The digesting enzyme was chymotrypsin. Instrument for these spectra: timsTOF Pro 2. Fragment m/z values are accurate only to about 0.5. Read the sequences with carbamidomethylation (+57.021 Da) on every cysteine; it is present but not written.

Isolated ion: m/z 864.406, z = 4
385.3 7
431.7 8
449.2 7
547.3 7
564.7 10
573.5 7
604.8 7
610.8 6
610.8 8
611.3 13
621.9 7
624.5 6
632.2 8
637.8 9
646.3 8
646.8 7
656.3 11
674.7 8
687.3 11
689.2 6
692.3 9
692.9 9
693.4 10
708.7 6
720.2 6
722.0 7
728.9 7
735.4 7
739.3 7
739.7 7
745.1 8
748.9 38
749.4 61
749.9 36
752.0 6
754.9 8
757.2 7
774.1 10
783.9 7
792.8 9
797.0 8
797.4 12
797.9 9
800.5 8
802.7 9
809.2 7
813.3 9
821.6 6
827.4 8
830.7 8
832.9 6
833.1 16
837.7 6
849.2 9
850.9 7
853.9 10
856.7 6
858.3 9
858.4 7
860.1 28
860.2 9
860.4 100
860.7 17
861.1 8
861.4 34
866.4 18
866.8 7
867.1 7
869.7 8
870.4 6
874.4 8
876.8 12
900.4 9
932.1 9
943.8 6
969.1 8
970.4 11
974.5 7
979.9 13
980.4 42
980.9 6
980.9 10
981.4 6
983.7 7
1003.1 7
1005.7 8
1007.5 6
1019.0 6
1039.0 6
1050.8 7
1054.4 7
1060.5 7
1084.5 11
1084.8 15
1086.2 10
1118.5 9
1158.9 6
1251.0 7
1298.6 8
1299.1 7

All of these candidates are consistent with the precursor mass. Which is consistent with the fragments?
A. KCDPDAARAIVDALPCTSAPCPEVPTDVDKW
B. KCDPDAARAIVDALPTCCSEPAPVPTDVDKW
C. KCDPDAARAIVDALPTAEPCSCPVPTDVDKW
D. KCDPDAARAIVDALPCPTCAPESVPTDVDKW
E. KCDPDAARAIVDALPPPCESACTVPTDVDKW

Choice E (KCDPDAARAIVDALPPPCESACTVPTDVDKW).

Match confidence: very high
Marked peaks:
547.3  y4
564.7  b16 3+
687.3  b6
692.3  b13 2+
693.4  b19 3+
748.9  b14 2+
797.4  b15 2+
833.1  b23 3+
860.4  y7
970.4  b27 3+
980.4  y17 2+
1060.5  y9
1084.5  b30 3+
1118.5  b21 2+